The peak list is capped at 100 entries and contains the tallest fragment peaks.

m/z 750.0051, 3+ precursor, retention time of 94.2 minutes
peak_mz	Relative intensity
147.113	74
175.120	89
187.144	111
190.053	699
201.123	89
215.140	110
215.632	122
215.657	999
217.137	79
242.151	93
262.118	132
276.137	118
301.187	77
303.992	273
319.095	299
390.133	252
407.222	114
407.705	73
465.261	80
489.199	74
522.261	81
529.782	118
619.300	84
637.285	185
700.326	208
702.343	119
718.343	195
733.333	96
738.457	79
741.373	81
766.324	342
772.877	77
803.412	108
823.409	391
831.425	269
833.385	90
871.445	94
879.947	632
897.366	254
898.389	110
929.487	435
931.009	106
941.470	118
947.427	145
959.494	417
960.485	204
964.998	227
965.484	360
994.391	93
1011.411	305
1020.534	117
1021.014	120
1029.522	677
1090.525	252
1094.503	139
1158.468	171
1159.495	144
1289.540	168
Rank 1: KMEDLTLQMFNMEDDM(ox)LK
Match confidence: confident
Modifications: oxidation on M16 | Calculated monoisotopic mass: 2246.9931 Da | Precursor error: +0.1 ppm | Cleavages seen: 9 of 17 | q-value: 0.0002 | From protein: IKBKB interacting protein (IKBIP, A0AAA9RXF3) | Location: 314-331 | Protein's organism: Bos taurus | Observed mass: 2246.993 Da | Order taken from the database: K1-T6, Q8-M9, D15-L17
Fragment annotation: 147.11 -> y1, 407.71 -> b7-NH3++, 489.20 -> int. MEDL, 522.26 -> y4, 619.30 -> b10++, 637.29 -> y5, 700.33 -> b6-H2O, 718.34 -> b6, 733.33 -> b12-NH3++, 766.32 -> y6, 831.43 -> b7, 897.37 -> y7, 941.47 -> b8-H2O, 994.39 -> y8-NH3, 1011.41 -> y8, 1090.53 -> b9, 1158.47 -> y9

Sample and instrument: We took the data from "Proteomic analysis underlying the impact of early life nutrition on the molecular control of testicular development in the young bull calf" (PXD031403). Organism(s): Bos taurus. The protease used was trypsin. These are HCD spectra acquired on Q Exactive.